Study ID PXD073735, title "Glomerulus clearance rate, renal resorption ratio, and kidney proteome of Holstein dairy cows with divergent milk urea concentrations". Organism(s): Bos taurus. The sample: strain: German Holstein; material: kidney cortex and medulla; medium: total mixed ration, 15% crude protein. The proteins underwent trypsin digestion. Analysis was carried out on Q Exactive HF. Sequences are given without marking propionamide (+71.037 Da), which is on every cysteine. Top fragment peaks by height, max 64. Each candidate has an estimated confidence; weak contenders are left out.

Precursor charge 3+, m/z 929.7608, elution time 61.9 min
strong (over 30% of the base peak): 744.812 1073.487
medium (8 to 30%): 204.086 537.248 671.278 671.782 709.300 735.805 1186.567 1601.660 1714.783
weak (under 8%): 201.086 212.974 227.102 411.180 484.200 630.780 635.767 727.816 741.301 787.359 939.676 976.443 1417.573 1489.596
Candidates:
1) FPTLEHCCTGGEALLPEEQEQWK, 0.60
Measured neutral mass: 2786.261 Da
Fragment ions: {"int(EA)": 201.086, "int(PE)": 227.102, "int(PEEQ)": 484.200, "y8 2+": 537.248, "b11-H2O 2+": 635.767, "b12 2+": 709.300, "b13-H2O 2+": 735.805, "int(PEEQEQ)": 741.301, "b13 2+": 744.812, "y7": 976.443, "y8": 1073.487, "y9": 1186.567, "b12": 1417.573, "b15": 1714.783}